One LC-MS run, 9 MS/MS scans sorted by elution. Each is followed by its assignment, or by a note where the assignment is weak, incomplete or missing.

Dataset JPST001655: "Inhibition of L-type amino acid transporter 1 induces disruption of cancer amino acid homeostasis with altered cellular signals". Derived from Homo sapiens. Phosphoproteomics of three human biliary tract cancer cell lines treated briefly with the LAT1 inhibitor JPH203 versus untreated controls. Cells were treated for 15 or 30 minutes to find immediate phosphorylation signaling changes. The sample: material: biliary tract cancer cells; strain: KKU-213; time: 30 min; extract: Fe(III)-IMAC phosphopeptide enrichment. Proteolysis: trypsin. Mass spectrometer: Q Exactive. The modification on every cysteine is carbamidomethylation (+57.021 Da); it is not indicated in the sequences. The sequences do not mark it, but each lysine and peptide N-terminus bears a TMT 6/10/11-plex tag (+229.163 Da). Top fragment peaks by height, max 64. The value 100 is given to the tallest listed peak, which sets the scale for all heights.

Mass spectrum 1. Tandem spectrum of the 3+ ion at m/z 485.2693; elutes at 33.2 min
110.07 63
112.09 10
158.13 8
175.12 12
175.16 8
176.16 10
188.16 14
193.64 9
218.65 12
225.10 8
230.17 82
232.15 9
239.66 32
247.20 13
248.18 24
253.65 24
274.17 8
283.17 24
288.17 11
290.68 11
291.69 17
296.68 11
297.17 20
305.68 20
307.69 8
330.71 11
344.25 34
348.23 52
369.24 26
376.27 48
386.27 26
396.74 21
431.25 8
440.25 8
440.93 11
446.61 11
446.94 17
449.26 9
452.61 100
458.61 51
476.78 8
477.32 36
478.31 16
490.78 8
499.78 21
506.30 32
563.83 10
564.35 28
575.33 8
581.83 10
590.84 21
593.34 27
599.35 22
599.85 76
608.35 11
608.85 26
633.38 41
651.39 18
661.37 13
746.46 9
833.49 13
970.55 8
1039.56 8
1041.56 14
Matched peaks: 452.61 -> prec-H3PO4(3+); 230.17 -> whole tag; 110.07 -> imm(H); 376.27 -> y(1); 633.38 -> y(4)-H3PO4; 477.32 -> y(2); 506.30 -> b(2)-NH3; 564.35 -> y(3); 593.34 -> b(3)-NH3; 386.27 -> b(1); 253.65 -> b(2)-NH3(2+); 396.74 -> b(5)-H3PO4(2+); 297.17 -> b(3)-NH3(2+); 305.68 -> b(3)(2+); 833.49 -> y(6)-H3PO4; 296.68 -> b(3)-H2O(2+); 112.09 -> imm(R-NH3); 746.46 -> y(5)-H3PO4; 193.64 -> b(1)(2+); 490.78 -> b(7)-H3PO4(2+); 440.25 -> b(6)-H3PO4(2+); 274.17 -> y(3)-NH3(2+); 225.10 -> int HS; 970.55 -> y(7)-H3PO4
Hits:
1. RHSLS[Phospho]STK - 0.65
2. RHS[Phospho]LSSTK - 0.35
From protein: Huntingtin (HTT, P42858)

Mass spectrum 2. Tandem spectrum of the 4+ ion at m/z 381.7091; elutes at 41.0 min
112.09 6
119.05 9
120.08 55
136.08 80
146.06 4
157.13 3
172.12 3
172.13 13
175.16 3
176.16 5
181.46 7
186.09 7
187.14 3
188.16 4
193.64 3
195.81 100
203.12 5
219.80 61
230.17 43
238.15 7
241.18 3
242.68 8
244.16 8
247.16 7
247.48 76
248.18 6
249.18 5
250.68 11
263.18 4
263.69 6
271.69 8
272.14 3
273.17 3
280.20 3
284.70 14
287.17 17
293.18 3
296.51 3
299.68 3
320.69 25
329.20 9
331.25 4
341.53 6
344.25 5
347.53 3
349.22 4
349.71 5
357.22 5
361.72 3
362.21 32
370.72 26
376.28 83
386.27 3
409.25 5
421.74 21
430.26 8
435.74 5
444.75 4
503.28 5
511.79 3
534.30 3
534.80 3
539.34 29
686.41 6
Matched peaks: 376.28 -> y(1); 136.08 -> imm(Y); 219.80 -> b(3)(3+); 120.08 -> imm(F); 230.17 -> whole tag; 539.34 -> y(2); 370.72 -> b(4)-H3PO4(2+); 320.69 -> b(3)-NH3(2+); 329.20 -> b(3)(2+); 271.69 -> b(2)(2+); 181.46 -> b(2)(3+); 686.41 -> y(3); 112.09 -> imm(R-NH3); 357.22 -> prec-H3PO4(4+); 263.18 -> b(2)-NH3(2+); 193.64 -> b(1)(2+); 272.14 -> int RD; 386.27 -> b(1)
Hits:
1. RRDT[Phospho]FYK - 0.99
Mods: phosphorylation on T4; Mass error: +0.6 ppm; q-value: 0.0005; From protein: MICOS complex subunit MIC25 (CHCHD6, Q9BRQ6)

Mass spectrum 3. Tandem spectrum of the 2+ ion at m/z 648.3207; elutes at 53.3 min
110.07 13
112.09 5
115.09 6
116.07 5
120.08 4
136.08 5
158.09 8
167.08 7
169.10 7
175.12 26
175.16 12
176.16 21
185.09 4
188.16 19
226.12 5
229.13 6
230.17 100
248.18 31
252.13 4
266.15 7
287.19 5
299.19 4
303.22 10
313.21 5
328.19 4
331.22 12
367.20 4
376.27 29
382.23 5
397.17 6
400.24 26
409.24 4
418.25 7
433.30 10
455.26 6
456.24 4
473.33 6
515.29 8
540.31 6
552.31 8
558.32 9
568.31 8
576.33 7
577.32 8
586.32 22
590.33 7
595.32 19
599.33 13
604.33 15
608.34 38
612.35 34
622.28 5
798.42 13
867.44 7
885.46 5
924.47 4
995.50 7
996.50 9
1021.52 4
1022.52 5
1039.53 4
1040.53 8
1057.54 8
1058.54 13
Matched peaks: 230.17 -> whole tag; 612.35 -> y(6); 400.24 -> b(2)-H3PO4; 175.12 -> y(1); 586.32 -> b(3)-H3PO4; 595.32 -> y(6)-NH3; 798.42 -> y(7); 599.33 -> prec-H3PO4(2+); 331.22 -> b(1); 303.22 -> a(1); 158.09 -> y(1)-NH3; 515.29 -> y(5); 867.44 -> y(8)-H3PO4; 266.15 -> int PPA; 229.13 -> y(2)-NH3; 112.09 -> imm(R-NH3); 367.20 -> int PPAT
Hits:
1. TS[Phospho]WPPATAR - 0.90
2. T[Phospho]SWPPATAR - 0.10
Mods: phosphorylation on S2; Mass error: -0.4 ppm; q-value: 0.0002; From protein: Rho guanine nucleotide exchange factor 5 (ARHGEF5, Q12774)

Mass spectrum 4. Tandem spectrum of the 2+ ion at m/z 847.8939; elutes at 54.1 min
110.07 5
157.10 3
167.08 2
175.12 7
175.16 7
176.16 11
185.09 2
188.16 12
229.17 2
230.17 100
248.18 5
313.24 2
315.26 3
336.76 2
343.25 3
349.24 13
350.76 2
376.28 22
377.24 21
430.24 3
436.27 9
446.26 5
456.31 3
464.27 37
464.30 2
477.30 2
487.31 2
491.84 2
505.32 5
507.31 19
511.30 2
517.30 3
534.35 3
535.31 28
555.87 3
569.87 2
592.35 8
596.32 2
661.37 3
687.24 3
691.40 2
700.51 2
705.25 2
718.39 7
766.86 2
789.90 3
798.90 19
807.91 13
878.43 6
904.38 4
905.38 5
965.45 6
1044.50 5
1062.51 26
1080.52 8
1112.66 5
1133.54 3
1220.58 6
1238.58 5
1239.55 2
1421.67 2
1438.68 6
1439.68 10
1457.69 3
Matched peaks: 230.17 -> whole tag; 464.27 -> b(2); 535.31 -> b(3); 1062.51 -> y(8)-H3PO4; 376.28 -> y(1); 377.24 -> b(1); 798.90 -> prec-H3PO4(2+); 507.31 -> a(3); 349.24 -> a(1); 436.27 -> a(2); 592.35 -> y(3); 718.39 -> y(5)-H3PO4; 1220.58 -> y(10)-H3PO4; 878.43 -> y(6)-H3PO4; 965.45 -> y(7)-H3PO4; 446.26 -> b(2)-H2O; 505.32 -> y(2); 517.30 -> b(3)-H2O; 1133.54 -> y(9)-H3PO4; 661.37 -> y(4)-H3PO4; 157.10 -> int PS-CO; 487.31 -> y(2)-H2O; 167.08 -> int PS-H2O; 185.09 -> int PS
Hits:
1. FSAPSCGS[Phospho]SEK - 0.95
Mods: phosphorylation on S8; Mass error: -3.3 ppm; From protein: Histone-lysine N-methyltransferase 2A (KMT2A, Q03164)

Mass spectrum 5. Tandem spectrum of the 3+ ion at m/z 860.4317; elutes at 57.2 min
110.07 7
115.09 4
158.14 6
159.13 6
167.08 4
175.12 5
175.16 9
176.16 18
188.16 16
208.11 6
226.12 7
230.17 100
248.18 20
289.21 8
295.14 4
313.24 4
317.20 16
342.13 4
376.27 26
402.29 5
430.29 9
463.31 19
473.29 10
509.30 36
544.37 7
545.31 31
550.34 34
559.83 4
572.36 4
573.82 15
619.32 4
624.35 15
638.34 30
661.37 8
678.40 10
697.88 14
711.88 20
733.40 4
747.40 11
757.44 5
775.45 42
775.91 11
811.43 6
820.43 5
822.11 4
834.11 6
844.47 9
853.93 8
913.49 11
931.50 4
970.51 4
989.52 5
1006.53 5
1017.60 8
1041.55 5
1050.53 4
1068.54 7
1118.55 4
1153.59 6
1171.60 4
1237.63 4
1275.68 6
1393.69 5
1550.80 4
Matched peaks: 230.17 -> whole tag; 775.45 -> y(5); 509.30 -> b(5)(2+); 550.34 -> y(3); 545.31 -> b(3); 638.34 -> b(7)(2+); 376.27 -> y(1); 711.88 -> b(8)(2+); 463.31 -> y(2); 317.20 -> b(1); 573.82 -> b(6)(2+); 775.91 -> b(10)(2+); 747.40 -> b(9)(2+); 473.29 -> int DK; 678.40 -> y(4); 430.29 -> b(2); 844.47 -> y(6)-H3PO4; 661.37 -> y(4)-NH3; 289.21 -> a(1); 853.93 -> b(12)-H3PO4(2+); 1017.60 -> b(5); 226.12 -> int PQ; 1275.68 -> b(7); 402.29 -> a(2); 757.44 -> y(5)-H2O; 931.50 -> y(7)-H3PO4; 1550.80 -> b(10)
Hits:
1. SIDKDEEFAGSS[Phospho]PQSSK - 0.95
Mods: phosphorylation on S12; Mass error: -1.5 ppm; From protein: Fanconi-associated nuclease 1 (FAN1, Q9Y2M0)

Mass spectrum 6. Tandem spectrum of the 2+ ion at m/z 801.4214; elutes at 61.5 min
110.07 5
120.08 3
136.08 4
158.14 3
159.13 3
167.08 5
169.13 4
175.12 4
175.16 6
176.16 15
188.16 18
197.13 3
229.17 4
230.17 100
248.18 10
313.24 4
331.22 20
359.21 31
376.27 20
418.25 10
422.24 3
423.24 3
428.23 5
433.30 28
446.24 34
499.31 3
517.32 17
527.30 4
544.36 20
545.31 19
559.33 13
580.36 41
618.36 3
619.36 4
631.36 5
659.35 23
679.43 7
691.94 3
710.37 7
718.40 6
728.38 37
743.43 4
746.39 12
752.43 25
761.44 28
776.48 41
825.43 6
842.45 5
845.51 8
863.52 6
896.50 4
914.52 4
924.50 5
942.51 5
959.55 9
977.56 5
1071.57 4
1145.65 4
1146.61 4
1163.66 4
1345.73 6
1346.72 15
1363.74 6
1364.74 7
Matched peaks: 230.17 -> whole tag; 776.48 -> y(5); 580.36 -> y(3); 728.38 -> b(5)-H3PO4; 446.24 -> b(2); 359.21 -> b(1); 433.30 -> y(2); 752.43 -> prec-H3PO4(2+); 659.35 -> b(4); 331.22 -> a(1); 376.27 -> y(1); 545.31 -> b(3); 517.32 -> a(3); 418.25 -> a(2); 959.55 -> y(7)-H3PO4; 845.51 -> y(6)-H3PO4; 679.43 -> y(4); 825.43 -> b(6)-H3PO4; 428.23 -> b(2)-H2O; 924.50 -> b(7)-H3PO4; 631.36 -> a(4); 527.30 -> b(3)-H2O; 1145.65 -> y(9)-H3PO4; 1071.57 -> b(8)-H3PO4; 169.13 -> int PV-CO; 197.13 -> int PV; 120.08 -> imm(F)
Hits:
1. ESVNS[Phospho]PVFGK - 0.99
Mods: phosphorylation on S5; Mass error: +0.9 ppm; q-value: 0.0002; From protein: Ankyrin repeat domain-containing protein 26 (ANKRD26, Q9UPS8)

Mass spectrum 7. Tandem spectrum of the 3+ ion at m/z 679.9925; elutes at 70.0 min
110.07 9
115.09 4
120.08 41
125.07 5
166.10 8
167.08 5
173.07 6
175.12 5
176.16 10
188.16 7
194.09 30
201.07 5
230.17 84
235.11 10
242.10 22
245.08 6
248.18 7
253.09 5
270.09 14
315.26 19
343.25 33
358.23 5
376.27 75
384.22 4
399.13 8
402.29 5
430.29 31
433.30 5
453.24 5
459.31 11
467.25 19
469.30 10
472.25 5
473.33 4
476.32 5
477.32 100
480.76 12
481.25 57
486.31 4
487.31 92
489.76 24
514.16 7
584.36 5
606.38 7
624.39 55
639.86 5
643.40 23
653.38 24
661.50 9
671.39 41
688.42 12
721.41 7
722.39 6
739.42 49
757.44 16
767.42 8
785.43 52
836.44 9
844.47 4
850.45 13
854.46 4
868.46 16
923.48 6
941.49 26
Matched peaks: 477.32 -> y(2); 487.31 -> b(3); 230.17 -> whole tag; 376.27 -> y(1); 624.39 -> y(3); 785.43 -> b(6); 739.42 -> y(4); 671.39 -> b(5); 120.08 -> imm(F); 343.25 -> b(1); 430.29 -> b(2); 941.49 -> b(8)-H3PO4; 653.38 -> b(5)-H2O; 643.40 -> a(5); 315.26 -> a(1); 868.46 -> y(5); 757.44 -> a(6); 850.45 -> y(5)-H2O; 459.31 -> a(3); 469.30 -> b(3)-H2O; 767.42 -> b(6)-H2O; 606.38 -> y(3)-H2O; 721.41 -> y(4)-H2O; 245.08 -> int ED; 722.39 -> y(4)-NH3; 584.36 -> b(4); 402.29 -> a(2); 854.46 -> b(7)-H2O
Hits:
1. LSGPSNSS[Phospho]MEDFTK - 0.60
2. LSGPSNS[Phospho]SMEDFTK - 0.35
From protein: Ras GTPase-activating protein nGAP (RASAL2, Q9UJF2)

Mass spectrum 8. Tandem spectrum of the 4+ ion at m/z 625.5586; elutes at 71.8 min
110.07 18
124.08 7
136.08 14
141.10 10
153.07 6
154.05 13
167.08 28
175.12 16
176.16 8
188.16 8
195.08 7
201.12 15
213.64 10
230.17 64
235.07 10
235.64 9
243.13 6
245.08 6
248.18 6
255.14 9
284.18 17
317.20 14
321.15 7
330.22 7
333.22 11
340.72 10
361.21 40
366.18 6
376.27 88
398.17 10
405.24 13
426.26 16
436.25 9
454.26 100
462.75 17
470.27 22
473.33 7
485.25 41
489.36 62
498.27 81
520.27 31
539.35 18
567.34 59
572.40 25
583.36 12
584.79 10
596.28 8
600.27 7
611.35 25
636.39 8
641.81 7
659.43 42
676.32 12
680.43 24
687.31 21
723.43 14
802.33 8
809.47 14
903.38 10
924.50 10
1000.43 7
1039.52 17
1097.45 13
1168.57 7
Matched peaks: 454.26 -> b(2); 376.27 -> y(1); 230.17 -> whole tag; 489.36 -> y(2); 567.34 -> b(3); 659.43 -> y(4)-CH4SO; 520.27 -> b(7)(2+); 572.40 -> y(3)-CH4SO; 680.43 -> b(4); 539.35 -> a(3); 110.07 -> imm(H); 1039.52 -> b(7); 284.18 -> b(3)(2+); 462.75 -> b(6)(2+); 426.26 -> a(2); 201.12 -> int IS; 317.20 -> b(1); 809.47 -> b(5); 723.43 -> y(4); 405.24 -> b(5)(2+); 676.32 -> b(10)-H3PO4(2+); 584.79 -> b(8)(2+); 340.72 -> b(4)(2+); 924.50 -> b(6); 235.07 -> int SM[Oxidation]; 436.25 -> b(2)-H2O; 636.39 -> y(3); 1168.57 -> b(8); 641.81 -> b(9)(2+); 243.13 -> int LE; 245.08 -> int ED
Hits:
1. SHILEDDENS[Phospho]VDISM[Oxidation]LK - 0.99
Mods: phosphorylation on S10 and oxidation on M15; Mass error: +1.4 ppm; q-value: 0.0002; From protein: WD repeat and HMG-box DNA-binding protein 1 (WDHD1, O75717)

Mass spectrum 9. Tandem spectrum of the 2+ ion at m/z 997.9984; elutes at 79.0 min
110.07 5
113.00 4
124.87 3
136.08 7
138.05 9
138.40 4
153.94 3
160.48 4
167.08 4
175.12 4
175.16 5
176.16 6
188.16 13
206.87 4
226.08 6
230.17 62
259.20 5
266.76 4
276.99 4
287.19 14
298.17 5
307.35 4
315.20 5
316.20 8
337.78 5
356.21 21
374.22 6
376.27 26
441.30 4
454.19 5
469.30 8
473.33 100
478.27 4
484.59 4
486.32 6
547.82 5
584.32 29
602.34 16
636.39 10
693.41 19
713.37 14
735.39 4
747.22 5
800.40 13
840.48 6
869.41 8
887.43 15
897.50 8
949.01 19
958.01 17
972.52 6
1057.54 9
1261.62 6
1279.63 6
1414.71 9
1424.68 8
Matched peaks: 473.33 -> y(2); 230.17 -> whole tag; 584.32 -> b(4)-H3PO4; 376.27 -> y(1); 356.21 -> b(2)-H3PO4; 693.41 -> y(4); 949.01 -> prec-H3PO4(2+); 887.43 -> b(7)-H3PO4; 287.19 -> b(1); 713.37 -> b(5)-H3PO4; 800.40 -> b(6)-H3PO4; 636.39 -> y(3); 1057.54 -> b(9)-H3PO4; 469.30 -> b(3)-H3PO4; 1424.68 -> b(12)-H3PO4; 897.50 -> y(6); 136.08 -> imm(Y); 1261.62 -> b(11)-H3PO4; 840.48 -> y(5); 454.19 -> b(2); 259.20 -> a(1)
Hits:
1. GS[Phospho]LDESSLGFGYPK - 0.95
Mods: phosphorylation on S2; Mass error: +0.9 ppm; From protein: TNF receptor-associated factor 4 (TRAF4, Q9BUZ4)